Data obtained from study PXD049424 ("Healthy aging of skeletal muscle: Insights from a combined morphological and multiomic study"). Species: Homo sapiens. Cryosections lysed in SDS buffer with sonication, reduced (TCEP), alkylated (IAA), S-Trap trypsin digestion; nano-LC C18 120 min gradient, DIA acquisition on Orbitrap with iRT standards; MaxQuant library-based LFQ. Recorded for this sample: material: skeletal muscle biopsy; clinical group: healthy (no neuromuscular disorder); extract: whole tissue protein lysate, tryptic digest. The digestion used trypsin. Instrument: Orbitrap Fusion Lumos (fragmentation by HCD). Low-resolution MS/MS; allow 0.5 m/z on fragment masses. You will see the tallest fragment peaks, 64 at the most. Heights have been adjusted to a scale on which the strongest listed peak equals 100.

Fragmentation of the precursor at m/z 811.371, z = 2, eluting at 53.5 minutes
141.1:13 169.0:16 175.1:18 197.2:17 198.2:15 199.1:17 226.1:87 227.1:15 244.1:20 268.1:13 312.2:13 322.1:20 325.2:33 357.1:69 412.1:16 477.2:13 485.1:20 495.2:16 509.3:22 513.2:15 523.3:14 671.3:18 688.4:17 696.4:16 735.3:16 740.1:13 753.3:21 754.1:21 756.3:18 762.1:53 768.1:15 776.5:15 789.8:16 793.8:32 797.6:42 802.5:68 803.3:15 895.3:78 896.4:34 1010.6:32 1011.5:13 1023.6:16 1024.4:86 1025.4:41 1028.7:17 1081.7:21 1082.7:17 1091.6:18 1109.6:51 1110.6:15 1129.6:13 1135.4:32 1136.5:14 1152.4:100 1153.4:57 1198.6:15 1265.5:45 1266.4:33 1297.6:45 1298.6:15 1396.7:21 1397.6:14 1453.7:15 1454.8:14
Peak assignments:
* 1152.4 = y(9)
* 1024.4 = y(8)
* 895.3 = y(7)
* 357.1 = b(3)
* 802.5 = precursor-H2O²⁺
* 1153.4 = y(9) iso1
* 1265.5 = y(10)
* 1025.4 = y(8) iso1
* 896.4 = y(7) iso1
* 1266.4 = y(10) iso1
* 1135.4 = y(9)-NH3
* 322.1 = y(2)
* 485.1 = y(3)
* 756.3 = a(7)
* 175.1 = y(1)
* 688.4 = y(11)-H2O²⁺
* 735.3 = y(5)
* 513.2 = y(8)²⁺
* 1136.5 = y(9)-NH3 iso1
Best candidate: IDQLQEGCSYYFR
Posterior probability: 99%
Alternative assignments: none in contention
Explained intensity: 45%
Cleavages seen: 8 of 12
Source protein: Titin (TTN, Q8WZ42)